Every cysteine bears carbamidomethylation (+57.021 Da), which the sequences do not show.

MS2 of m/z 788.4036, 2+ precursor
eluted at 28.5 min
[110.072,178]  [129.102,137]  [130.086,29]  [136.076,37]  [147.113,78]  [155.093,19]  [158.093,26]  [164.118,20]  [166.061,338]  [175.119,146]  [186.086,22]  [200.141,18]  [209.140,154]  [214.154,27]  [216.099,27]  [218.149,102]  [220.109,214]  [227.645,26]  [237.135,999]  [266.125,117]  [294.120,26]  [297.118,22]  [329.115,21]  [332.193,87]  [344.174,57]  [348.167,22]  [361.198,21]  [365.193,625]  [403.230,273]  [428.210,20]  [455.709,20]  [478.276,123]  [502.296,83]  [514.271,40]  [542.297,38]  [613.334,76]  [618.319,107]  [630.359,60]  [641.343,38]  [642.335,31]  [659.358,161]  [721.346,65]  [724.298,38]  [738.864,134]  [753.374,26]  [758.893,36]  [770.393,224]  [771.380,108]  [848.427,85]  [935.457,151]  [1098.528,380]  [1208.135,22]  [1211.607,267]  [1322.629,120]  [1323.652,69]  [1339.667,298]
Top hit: VHQIYSSMQVGQAK - 99%
Monoisotopic mass: 1574.7875 Da | Mass error: +3.3 ppm | Residues whose order the peaks leave open: S7-M8, G11-Q12
Ion assignments:
H immonium 110.072
y1-H2O 129.102
y1-NH3 130.086
Y immonium 136.076
y1 147.113
int(GQ-CO) 158.093
int(GQ) 186.086
y2-H2O 200.141
a2 209.140
y2 218.149
b2 237.135
int(HQ) 266.125
b3-NH3 348.167
b3 365.193
y4 403.230
b4 478.276
y5 502.296
y6-NH3 613.334
y6 630.359
b5 641.343
y13++ 738.864
y8 848.427
y9 935.457
y10 1098.528
y11 1211.607
y12-NH3 1322.629
y12 1339.667

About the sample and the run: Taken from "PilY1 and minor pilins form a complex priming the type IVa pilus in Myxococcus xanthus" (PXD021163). Sample from Myxococcus xanthus DK 1622. Enzyme: trypsin. What were the spectra measured on? Q Exactive.